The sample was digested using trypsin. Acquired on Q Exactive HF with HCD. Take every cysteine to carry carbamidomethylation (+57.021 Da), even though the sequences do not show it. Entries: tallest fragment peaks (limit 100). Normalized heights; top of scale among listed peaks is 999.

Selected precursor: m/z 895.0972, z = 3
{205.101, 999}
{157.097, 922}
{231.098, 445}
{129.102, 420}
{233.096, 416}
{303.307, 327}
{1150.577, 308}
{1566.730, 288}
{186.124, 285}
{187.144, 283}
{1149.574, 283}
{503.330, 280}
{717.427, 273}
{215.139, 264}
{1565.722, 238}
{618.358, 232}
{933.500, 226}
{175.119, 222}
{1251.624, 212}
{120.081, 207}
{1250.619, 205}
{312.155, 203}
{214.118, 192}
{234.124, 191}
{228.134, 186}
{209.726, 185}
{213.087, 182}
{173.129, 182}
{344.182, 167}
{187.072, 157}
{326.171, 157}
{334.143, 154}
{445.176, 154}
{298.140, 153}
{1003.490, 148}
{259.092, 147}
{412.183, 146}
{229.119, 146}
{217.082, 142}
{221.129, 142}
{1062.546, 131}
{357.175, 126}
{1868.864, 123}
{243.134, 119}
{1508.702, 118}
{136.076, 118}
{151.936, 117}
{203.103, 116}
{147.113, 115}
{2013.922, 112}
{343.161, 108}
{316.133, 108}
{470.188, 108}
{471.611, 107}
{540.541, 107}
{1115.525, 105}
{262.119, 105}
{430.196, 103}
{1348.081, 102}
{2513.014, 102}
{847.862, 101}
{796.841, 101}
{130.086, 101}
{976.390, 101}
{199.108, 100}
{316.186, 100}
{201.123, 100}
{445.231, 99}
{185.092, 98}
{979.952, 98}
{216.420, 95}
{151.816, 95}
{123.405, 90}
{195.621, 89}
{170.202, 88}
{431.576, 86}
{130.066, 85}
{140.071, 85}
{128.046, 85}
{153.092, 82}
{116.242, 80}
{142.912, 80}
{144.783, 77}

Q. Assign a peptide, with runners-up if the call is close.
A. TMTELNVESIGEETSETDVDSIRK, probability 0.99

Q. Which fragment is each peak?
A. 147.113: y1 | 503.330: y4 | 618.358: y5 | 717.427: y6 | 933.500: y8 | 1062.546: y9 | 1149.574: y10 | 1250.619: y11 | 1508.702: y13 | 1565.722: y14 | 233.096: b2 | 334.143: b3 | 129.102: y1-H2O | 130.086: y1-NH3 | 316.133: b3-H2O | 445.176: b4-H2O | 205.101: a2 | 326.171: internal TEL-H2O | 343.161: internal NVE | 344.182: internal TEL | 357.175: internal ELN | 430.196: internal NVES | 1150.577: y10+i | 1251.624: y11+i | 1566.730: y14+i

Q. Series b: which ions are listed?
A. b2 and b3.

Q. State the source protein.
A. Coiled-coil domain-containing protein 40 (Ccdc40, Q8BI79), residues 85 to 108.

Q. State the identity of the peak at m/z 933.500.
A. m/z 933.500 is identified as y8, representing the last 8 residues (TDVDSIRK), charge 1+.

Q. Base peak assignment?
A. That peak, m/z 205.101, is a2: the first 2 residues (TM), charge 1+, minus CO.